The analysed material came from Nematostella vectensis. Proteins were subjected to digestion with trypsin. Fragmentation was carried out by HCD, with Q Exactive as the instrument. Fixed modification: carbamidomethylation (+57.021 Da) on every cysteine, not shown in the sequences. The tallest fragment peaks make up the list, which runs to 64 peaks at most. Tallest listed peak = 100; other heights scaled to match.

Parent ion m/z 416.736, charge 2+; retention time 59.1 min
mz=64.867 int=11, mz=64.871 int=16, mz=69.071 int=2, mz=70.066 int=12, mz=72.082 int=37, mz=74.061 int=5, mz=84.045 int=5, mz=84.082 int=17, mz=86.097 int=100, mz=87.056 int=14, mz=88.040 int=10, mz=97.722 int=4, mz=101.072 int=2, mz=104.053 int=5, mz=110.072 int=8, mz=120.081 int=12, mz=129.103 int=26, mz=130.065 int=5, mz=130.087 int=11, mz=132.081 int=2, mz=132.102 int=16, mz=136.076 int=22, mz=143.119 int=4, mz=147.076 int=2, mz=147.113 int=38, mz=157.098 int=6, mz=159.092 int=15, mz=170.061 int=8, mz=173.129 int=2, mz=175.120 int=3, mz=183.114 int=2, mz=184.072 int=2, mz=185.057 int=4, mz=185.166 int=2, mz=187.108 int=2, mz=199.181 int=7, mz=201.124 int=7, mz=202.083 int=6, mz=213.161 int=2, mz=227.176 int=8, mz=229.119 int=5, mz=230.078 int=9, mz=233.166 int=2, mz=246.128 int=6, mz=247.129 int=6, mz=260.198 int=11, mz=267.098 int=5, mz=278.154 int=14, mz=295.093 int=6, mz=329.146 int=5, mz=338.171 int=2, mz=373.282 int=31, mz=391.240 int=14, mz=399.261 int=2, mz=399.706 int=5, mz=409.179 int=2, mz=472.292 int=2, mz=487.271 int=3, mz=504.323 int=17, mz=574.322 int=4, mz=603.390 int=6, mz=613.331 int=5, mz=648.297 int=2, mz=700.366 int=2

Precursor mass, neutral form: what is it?
Evaluating 2 × (m/z − 1.00728) gives 831.457 Da.

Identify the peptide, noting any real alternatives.
NDVLLMK (very likely, 95%)

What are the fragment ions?
72.082: imm. V
84.082: imm. K-NH3
86.097: imm. L/I
87.056: a1
88.040: imm. D
104.053: imm. M
129.103: y1-H2O
130.087: y1-NH3
147.113: y1
185.166: int. VL-CO
199.181: int. LL-CO
202.083: a2
213.161: int. VL
227.176: int. LL
230.078: b2
278.154: y2
329.146: b3
391.240: y3
504.323: y4
603.390: y5